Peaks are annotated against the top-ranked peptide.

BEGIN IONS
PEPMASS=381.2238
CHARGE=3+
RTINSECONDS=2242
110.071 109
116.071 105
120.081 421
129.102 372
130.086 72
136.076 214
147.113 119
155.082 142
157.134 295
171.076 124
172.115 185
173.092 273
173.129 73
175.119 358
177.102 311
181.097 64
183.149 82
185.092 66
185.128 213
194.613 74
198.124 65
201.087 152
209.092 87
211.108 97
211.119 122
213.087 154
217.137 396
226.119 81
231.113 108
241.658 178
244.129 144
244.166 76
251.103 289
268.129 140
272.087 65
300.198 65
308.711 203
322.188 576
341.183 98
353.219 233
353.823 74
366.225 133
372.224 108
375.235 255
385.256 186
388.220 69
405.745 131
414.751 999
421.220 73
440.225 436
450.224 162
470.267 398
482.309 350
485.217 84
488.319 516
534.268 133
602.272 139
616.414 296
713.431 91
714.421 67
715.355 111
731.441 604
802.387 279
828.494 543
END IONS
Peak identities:
y1	175.119
y3	375.235
y4	488.319
y5	616.414
y5^2	308.711
y6	731.441
y6^2	366.225
y7	828.494
y7^2	414.751
b2	185.128
y5-NH3^2	300.198
y6-H2O	713.431
y6-NH3	714.421
y7-H2O^2	405.745
y8-H2O^2	470.267
a2	157.134
internal PN[Deamidated]K	341.183
Top candidate: IAEPN[Deamidated]KLTVR (prob. 0.99)
PTMs: deamidation on N5
Chemical formula: C50H88N14O16
Calculated monoisotopic mass: 1140.6503 Da
Mass error: -0.6 ppm
Matched intensity: 40%
Backbone bonds with an ion: 7 of 9
Taxon: Homo sapiens
Neutral mass: 1140.650 Da

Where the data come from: The analysed material came from Homo sapiens. Cleavage enzyme: trypsin. Setup: Orbitrap Fusion Lumos, HCD.